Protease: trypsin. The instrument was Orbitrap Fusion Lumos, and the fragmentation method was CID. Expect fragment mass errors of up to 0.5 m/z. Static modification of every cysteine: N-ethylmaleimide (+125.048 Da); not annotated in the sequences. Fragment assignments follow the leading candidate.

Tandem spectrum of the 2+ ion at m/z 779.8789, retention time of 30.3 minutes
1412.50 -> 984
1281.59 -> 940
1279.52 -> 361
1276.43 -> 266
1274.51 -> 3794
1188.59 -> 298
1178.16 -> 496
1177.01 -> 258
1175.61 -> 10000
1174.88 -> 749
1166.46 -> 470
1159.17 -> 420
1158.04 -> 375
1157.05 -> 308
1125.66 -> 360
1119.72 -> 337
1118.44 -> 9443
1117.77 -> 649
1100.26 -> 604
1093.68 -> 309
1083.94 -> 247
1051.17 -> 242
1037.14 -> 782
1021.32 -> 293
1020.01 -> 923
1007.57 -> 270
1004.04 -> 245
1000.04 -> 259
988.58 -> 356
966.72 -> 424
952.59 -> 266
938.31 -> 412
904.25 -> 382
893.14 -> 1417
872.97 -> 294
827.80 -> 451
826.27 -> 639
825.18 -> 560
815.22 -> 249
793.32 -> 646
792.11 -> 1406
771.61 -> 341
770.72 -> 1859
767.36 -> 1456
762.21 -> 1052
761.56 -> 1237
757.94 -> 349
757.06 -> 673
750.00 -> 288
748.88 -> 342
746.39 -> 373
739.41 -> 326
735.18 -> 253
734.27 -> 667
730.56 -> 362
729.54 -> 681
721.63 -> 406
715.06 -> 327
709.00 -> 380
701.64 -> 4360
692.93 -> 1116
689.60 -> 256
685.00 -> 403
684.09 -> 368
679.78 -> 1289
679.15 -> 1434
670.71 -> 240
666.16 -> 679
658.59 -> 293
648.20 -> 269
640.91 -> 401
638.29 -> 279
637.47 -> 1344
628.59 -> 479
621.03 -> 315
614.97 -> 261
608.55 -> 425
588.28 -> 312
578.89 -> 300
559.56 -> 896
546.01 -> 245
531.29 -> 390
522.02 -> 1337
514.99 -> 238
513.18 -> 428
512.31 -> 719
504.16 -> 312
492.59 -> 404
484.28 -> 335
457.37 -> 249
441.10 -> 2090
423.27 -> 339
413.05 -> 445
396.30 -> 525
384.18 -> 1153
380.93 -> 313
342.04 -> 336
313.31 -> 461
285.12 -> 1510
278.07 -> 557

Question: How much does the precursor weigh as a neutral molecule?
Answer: Multiplying (m/z − 1.00728) by 2 gives a neutral mass of 1557.743 Da.

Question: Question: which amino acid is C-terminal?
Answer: Lysine, written K.

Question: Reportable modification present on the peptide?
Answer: No.

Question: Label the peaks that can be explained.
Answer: 278.07 y2 +MK | 522.02 y4 +ED | 792.11 y7 +GNV | 893.14 y8 +T | 1021.32 y9 +Q | 1118.44 y10 +P | 559.56 y10^2 | 1175.61 y11 +G | 1274.51 y12 +V | 701.64 y13^2 +Q | 285.12 b3 +GVQ | 384.18 b4 +V | 441.10 b5 +G | 666.16 b7 +PQ | 767.36 b8 +T | 938.31 b10 +GN | 1166.46 b12 +VE | 1281.59 b13 +D | 1412.50 b14 +M | 504.16 y4-H2O | 692.93 y13-H2O^2 | 423.27 b5-H2O | 648.20 b7-H2O | 770.72 prec-H2O^2

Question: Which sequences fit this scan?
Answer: GVQVGPQTGNVEDMK (99%)

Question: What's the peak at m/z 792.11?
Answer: The annotation at m/z 792.11 is y7, which stands for the last 7 residues (GNVEDMK), charge 1+.

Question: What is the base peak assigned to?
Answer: m/z 1175.61, ion y11, the last 11 residues (GPQTGNVEDMK), charge 1+.

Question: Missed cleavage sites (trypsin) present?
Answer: No missed cleavages.

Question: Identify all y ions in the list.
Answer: y2, y4, y7, y8, y9, y10, y11, y12 and y13.